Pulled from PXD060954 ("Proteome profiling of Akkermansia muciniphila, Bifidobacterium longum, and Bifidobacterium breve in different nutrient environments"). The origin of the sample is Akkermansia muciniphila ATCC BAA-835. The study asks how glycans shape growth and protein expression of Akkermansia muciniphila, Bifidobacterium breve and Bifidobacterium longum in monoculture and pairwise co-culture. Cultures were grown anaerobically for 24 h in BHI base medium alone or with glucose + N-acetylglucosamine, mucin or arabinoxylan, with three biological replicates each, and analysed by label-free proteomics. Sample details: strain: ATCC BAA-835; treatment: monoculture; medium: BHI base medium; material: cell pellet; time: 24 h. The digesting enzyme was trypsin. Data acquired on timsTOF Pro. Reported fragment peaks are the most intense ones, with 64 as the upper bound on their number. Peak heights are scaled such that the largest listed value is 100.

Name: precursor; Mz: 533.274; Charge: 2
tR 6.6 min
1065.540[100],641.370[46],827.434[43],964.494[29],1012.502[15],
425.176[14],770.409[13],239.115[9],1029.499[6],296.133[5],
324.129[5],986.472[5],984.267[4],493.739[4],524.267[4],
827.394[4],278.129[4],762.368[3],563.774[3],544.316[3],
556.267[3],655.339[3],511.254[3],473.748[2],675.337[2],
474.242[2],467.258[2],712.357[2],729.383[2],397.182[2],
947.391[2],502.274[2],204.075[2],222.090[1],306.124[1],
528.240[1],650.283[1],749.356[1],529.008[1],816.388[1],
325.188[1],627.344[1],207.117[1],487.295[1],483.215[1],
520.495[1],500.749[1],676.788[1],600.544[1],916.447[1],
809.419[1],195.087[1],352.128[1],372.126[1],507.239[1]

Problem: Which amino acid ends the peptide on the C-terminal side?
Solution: R, arginine.

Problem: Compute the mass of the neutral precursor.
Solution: 1064.533 Da, obtained as 2 × (m/z − 1.00728).

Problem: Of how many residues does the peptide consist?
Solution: It has 11 residues.

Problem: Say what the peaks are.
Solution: 487.30 [y5] | 544.32 [y6] | 641.37 [y7] | 770.41 [y8] | 827.43 [y9] | 964.49 [y10] | 239.12 [b2] | 296.13 [b3] | 425.18 [b4] | 650.28 [b7] | 749.36 [b8] | 809.42 [y9-H2O] | 473.75 [y10-H2O²⁺] | 474.24 [y10-NH3²⁺] | 278.13 [b3-H2O] | 397.18 [a4] | 524.27 [precursor-H2O²⁺] | 1065.54 [precursor] | 195.09 [int. HG] | 324.13 [int. HGE] | 325.19 [int. PGAV] | 467.26 [int. PGAVAA]

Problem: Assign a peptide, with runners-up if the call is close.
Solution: THGEPGAVAAR [99%]